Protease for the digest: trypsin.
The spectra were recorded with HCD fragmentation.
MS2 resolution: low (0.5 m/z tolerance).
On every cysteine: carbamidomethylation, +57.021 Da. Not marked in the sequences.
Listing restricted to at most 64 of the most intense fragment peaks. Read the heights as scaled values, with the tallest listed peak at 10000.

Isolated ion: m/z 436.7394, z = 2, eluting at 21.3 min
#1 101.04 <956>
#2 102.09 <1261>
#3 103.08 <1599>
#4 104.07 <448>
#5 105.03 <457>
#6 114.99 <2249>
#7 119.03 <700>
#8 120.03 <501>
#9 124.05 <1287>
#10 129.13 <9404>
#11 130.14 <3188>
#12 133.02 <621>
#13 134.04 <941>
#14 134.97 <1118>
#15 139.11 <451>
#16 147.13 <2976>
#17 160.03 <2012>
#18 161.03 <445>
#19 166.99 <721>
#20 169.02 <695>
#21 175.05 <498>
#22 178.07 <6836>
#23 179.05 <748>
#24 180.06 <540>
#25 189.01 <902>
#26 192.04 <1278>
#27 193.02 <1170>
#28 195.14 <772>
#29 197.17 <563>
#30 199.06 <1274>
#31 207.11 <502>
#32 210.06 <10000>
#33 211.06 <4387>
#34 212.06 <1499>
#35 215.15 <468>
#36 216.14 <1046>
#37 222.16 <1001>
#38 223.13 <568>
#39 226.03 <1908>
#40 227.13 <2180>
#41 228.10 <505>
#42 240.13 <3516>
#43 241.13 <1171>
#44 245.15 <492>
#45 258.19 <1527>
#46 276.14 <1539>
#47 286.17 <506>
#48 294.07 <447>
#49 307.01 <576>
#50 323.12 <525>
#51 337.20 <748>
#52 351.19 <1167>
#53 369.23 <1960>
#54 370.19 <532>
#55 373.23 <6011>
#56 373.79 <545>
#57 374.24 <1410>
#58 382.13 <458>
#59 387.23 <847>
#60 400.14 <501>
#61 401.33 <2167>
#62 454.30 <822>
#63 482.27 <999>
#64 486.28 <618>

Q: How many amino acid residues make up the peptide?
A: A total of 7 residues.

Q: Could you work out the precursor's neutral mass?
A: 871.464 Da, the result of (m/z minus 1.00728) times 2.

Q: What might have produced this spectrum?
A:
  EKEIPEK (95%)

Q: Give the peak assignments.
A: 147.13 is y1 | 276.14 is y2 | 373.23 is y3 | 486.28 is y4 | 258.19 is b2 | 387.23 is b3 | 129.13 is y1-H2O | 240.13 is b2-H2O | 369.23 is b3-H2O | 482.27 is b4-H2O | 102.09 is a1

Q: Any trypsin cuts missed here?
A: The enzyme failed to cut after K2, giving a count of 1.

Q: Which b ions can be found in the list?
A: b2 and b3.

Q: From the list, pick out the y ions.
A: y1, y2, y3 and y4.